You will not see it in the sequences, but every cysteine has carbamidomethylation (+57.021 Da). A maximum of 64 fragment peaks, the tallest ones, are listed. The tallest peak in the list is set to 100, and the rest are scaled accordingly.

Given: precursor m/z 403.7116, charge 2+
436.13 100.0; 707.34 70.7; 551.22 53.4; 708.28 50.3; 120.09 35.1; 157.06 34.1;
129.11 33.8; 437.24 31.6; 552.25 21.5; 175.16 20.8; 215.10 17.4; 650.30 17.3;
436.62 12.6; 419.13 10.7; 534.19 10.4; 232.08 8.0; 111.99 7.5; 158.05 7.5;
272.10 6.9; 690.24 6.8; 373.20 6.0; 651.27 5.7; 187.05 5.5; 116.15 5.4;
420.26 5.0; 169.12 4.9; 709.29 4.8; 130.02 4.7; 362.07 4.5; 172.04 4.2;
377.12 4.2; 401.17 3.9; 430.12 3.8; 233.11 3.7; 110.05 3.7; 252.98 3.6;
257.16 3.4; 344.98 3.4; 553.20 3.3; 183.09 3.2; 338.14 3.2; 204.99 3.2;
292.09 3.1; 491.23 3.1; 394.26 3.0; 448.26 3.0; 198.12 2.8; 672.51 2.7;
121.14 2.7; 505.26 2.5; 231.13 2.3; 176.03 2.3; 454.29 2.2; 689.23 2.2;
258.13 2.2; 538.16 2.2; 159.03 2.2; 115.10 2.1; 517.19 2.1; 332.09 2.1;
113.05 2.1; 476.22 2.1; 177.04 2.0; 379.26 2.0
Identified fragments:
175.16: y1+ +R
232.08: y2+ +G
379.26: y3+ +F
436.13: y4+ +G
551.22: y5+ +N[Deamidated]
650.30: y6+ +V
707.34: y7+ +G
157.06: b2+ +VG
215.10: y2-NH3+
419.13: y4-NH3+
534.19: y5-NH3+
129.11: a2+
120.09: immonium F
552.25: y5+ 13C
651.27: y6+ 13C
Putative peptide: VGVN[Deamidated]GFGR
How sure: 0.90
Chemical formula: C35H55N11O11
Explained intensity: 63%
Cleavages seen: 7 of 7
Observed mass: 805.409 Da
Order not shown by the fragments: none

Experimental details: The analysed material came from Mus musculus. Enzymatic digestion was performed using trypsin. Low-resolution MS/MS; allow 0.5 m/z on fragment masses.